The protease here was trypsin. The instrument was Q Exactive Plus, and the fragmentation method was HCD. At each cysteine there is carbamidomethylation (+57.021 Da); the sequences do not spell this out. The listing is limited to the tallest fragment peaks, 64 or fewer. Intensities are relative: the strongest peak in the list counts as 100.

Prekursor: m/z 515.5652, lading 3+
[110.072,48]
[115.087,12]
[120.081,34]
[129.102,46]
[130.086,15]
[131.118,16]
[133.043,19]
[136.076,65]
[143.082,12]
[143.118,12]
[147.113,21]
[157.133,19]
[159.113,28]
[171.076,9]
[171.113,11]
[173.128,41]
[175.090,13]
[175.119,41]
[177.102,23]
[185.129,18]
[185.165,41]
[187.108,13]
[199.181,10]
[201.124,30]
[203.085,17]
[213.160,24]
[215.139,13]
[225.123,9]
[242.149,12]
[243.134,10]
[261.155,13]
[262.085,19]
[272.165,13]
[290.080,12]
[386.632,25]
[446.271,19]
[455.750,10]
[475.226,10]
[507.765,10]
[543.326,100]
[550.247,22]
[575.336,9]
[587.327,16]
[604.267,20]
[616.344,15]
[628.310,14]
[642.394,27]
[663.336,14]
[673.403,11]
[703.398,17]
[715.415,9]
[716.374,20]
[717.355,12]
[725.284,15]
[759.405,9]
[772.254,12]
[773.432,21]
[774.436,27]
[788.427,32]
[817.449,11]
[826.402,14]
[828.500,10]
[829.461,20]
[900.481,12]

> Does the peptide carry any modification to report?
No, none.

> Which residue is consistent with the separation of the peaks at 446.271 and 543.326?
The interval measures 97.055 and matches proline (P), residue mass 97.053.

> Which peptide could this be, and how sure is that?
CETDEHMVPSAIR (very strong)

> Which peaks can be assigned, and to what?
175.119 y1 +R; 446.271 y4 +SAI; 543.326 y5 +P; 272.165 y5(2+); 642.394 y6 +V; 773.432 y7 +M; 455.750 y8(2+) +H; 628.310 y11(2+) +TDE; 290.080 b2 +CE; 772.254 b6; 386.632 b6(2+); 133.043 a1; 262.085 a2; 110.072 immonium H

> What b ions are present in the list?
b2 and b6.

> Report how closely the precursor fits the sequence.
Error in ppm: -1.4 (calculated m/z 515.5659).